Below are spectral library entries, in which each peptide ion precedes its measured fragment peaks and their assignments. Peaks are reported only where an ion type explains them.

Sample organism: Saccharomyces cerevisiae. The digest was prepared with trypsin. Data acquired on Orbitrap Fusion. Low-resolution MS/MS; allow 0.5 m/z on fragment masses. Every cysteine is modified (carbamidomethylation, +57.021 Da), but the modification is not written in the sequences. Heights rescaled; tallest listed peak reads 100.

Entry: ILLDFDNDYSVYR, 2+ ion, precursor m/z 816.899
338.2 44% = y2, 340.3 16% = b3, 437.3 21% = b4-H2O or y3,
455.3 21% = b4, 524.3 57% = y4, 525.3 16% = y4 13C,
574.4 16% = a5, 589.7 22% = y9++, 602.4 23% = b5,
687.4 49% = y5, 688.4 14% = y5 13C, 703.7 75% = y11++,
717.4 27% = b6, 760.6 29% = y12++, 802.4 38% = y6,
808.1 23% = precursor-H2O++, 916.4 57% = y7, 917.4 23% = y7 13C,
946.5 22% = b8, 947.6 12% = b8 13C, 1031.5 100% = y8,
1032.5 36% = y8 13C, 1092.6 13% = b9-NH3, 1109.6 17% = b9,
1110.6 10% = b9 13C, 1178.6 67% = y9, 1179.6 46% = y9 13C,
1277.7 12% = b11-H2O, 1278.7 14% = b11-NH3, 1293.6 84% = y10,
1294.6 51% = y10 13C, 1406.8 62% = y11, 1407.8 36% = y11 13C
ID confidence: 99%

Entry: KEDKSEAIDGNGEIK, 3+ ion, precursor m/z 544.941
241.2 11% = b2-NH3, 258.2 29% = b2, 260.2 38% = y2,
359.3 9% = b6++, 373.2 12% = b3, 394.9 23% = b7++,
509.1 62% = b9++, 617.4 37% = y6, 687.4 22% = b13++,
717.4 10% = b6, 732.4 100% = y7, 733.4 24% = y7 13C,
744.0 22% = b14++ or y14-H2O++, 753.0 34% = y14++, 788.4 9% = b7,
828.4 6% = y8-NH3, 845.4 22% = y8, 846.4 11% = y8 13C,
916.5 12% = y9
ID confidence: 99%

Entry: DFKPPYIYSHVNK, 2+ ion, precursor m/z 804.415
244.2 4% = y2-NH3, 373.2 9% = b3-H2O, 391.3 11% = b3,
480.3 5% = y4-NH3, 488.4 8% = b4, 557.4 23% = a5,
584.2 8% = y5, 609.8 74% = y10++, 747.5 100% = y6,
795.2 43% = precursor-H2O++, 860.4 7% = y7, 861.5 14% = b7,
1024.6 6% = b8, 1120.6 10% = y9, 1200.7 11% = y10-NH3,
1201.7 7% = y10-NH3 13C, 1217.7 77% = y10
ID confidence: 99%